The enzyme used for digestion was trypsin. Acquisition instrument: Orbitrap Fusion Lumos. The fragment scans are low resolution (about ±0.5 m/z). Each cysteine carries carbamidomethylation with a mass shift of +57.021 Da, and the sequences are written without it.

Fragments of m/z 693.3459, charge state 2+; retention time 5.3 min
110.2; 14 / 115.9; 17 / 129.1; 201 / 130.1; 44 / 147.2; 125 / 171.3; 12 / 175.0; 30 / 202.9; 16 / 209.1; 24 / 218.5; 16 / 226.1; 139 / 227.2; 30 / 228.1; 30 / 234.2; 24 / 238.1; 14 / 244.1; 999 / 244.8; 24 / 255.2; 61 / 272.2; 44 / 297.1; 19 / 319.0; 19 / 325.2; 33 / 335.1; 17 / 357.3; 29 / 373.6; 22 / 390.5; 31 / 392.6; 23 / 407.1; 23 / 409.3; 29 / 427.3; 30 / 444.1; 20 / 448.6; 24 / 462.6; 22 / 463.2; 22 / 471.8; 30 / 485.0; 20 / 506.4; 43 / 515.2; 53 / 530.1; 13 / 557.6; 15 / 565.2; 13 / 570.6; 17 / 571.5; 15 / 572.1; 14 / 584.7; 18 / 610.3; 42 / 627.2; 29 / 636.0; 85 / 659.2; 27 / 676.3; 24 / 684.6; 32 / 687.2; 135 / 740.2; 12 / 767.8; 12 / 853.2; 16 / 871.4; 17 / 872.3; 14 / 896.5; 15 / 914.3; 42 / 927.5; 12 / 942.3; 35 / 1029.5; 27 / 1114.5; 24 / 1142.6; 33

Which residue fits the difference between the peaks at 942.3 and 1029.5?
With a residue mass of 87.0, serine (S) matches the gap of 87.2.

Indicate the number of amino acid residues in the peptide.
13 residues in total.

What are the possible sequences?
DRPSCAPSASIPK, probability 99%

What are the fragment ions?
244.1 = y2 or a2, 129.1 = y1-H2O, 226.1 = y2-H2O, 687.2 = b6, 147.2 = y1, 636.0 = y12^2, 255.2 = b2-NH3, 515.2 = y5, 272.2 = b2, 914.3 = a9, 942.3 = b9, 1142.6 = b11, 357.3 = y3, 1029.5 = b10, 659.2 = a6, 444.1 = y4

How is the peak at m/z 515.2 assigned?
m/z 515.2 is due to y5, that is, the last 5 residues (ASIPK), charge 1+.

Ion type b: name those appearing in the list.
b2, b6, b9, b10 and b11.

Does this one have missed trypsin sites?
No site was missed.